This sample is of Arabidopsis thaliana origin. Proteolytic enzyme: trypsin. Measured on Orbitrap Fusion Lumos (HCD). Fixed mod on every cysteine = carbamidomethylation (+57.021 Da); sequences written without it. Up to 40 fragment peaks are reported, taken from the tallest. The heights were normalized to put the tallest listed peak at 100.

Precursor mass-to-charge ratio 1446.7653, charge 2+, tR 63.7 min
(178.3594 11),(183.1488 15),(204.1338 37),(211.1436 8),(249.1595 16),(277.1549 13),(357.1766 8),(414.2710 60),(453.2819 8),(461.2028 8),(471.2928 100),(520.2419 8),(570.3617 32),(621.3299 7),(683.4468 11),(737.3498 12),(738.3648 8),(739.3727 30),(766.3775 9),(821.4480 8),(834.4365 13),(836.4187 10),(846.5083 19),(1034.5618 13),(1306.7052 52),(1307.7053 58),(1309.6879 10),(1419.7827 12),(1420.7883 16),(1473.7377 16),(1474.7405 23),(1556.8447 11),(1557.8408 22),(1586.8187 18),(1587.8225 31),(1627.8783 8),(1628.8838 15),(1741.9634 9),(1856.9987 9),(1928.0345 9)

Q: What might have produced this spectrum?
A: YLAGDFVSLADLAHLPFTDYLVGPIGK, almost certain

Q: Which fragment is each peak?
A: 183.1488: internal-LP-CO; 204.1338: y2; 211.1436: internal-LP; 249.1595: a2; 277.1549: b2; 357.1766: internal-LAGD; 414.2710: y4; 461.2028: internal-PFTD; 471.2928: y5; 520.2419: b5; 570.3617: y6; 683.4468: y7; 737.3498: internal-PFTDYL; 766.3775: b7; 846.5083: y8; 1306.7052: y12; 1307.7053: y12 M+1; 1419.7827: y13; 1420.7883: y13 M+1; 1473.7377: b14; 1474.7405: b14 M+1; 1556.8447: y14; 1586.8187: b15; 1587.8225: b15 M+1; 1627.8783: y15; 1628.8838: y15 M+1

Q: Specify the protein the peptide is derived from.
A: Glutathione S-transferase F9 (GSTF9, O80852), residues 155 to 181.

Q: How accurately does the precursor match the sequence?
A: The error is +1.8 ppm relative to the theoretical m/z of 1446.7627.

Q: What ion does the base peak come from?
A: m/z 471.2928 corresponds to y5, i.e. the last 5 residues (GPIGK), charge 1+.